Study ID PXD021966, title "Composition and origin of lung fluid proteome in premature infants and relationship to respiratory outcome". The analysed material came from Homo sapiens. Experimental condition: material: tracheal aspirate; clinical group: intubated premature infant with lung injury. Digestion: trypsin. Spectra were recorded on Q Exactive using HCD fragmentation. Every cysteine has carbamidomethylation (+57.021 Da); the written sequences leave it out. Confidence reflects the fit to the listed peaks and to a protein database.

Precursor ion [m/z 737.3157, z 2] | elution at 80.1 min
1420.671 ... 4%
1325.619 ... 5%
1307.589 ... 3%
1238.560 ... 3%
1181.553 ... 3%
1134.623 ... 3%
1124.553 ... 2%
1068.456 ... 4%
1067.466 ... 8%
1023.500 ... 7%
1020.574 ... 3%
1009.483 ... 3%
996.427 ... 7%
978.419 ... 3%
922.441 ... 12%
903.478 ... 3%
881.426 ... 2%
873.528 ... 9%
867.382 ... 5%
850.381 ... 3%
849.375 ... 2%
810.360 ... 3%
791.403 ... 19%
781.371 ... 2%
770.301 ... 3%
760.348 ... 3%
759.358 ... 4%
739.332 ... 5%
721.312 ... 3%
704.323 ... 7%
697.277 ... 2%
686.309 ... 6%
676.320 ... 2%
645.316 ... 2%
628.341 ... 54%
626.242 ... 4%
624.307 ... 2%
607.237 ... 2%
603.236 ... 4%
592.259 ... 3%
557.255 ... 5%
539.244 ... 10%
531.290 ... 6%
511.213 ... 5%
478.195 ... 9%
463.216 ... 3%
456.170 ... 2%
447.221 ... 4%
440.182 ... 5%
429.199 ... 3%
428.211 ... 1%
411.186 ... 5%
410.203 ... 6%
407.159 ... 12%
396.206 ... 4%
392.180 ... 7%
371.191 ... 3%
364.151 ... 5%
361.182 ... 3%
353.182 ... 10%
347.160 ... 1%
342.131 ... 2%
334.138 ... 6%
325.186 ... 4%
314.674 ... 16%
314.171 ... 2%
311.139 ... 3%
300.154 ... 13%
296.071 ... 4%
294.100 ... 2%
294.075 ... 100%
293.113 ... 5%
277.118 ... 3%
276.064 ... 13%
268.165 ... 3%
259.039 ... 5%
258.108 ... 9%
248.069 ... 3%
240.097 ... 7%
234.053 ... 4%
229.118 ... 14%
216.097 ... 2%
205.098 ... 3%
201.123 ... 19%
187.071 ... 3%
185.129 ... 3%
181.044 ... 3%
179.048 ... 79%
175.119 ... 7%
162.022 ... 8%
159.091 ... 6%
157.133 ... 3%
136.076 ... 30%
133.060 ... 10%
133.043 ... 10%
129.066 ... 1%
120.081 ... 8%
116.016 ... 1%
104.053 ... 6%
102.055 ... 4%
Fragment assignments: y1 +C at 179.048; y2 +D at 294.075; y3 +L at 407.159; y4 +A at 478.195; y5 +E at 607.237; y6 +Y at 770.301; b2 +EQ at 258.108; b3 +L at 371.191; b4 +G at 428.211; b5 +E at 557.255; b6 +F at 704.323; b7 +Y at 867.382; b8 +E at 996.427; b9 +A at 1067.466; y2-H2O at 276.064; b2-H2O at 240.097; b3-H2O at 353.182; b4-H2O at 410.203; b4-NH3 at 411.186; b5-H2O at 539.244; b6-H2O at 686.309; b7-H2O at 849.375; b8-H2O at 978.419; a1 at 102.055; int. AL-CO at 157.133; int. AL at 185.129; int. GE at 187.071; int. LD-CO at 201.123; int. LD at 229.118; int. EF at 277.118; int. YE at 293.113; int. LGE at 300.154; int. FY at 311.139; int. EAL at 314.171; int. GEF at 334.138; int. YEA at 364.151; int. EALD at 429.199; int. EFY at 440.182; int. LGEF at 447.221; int. FYEA at 511.213; F immonium at 120.081; C(cam) immonium at 133.043; Y immonium at 136.076
Peptide: EQLGEFYEALDC
Conf.: very high, 99%
Formula: C64H92N14O24S; Theoretical neutral mass: 1472.6130 Da; Explained intensity: 61%; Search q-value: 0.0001; Precursor neutral mass: 1472.617 Da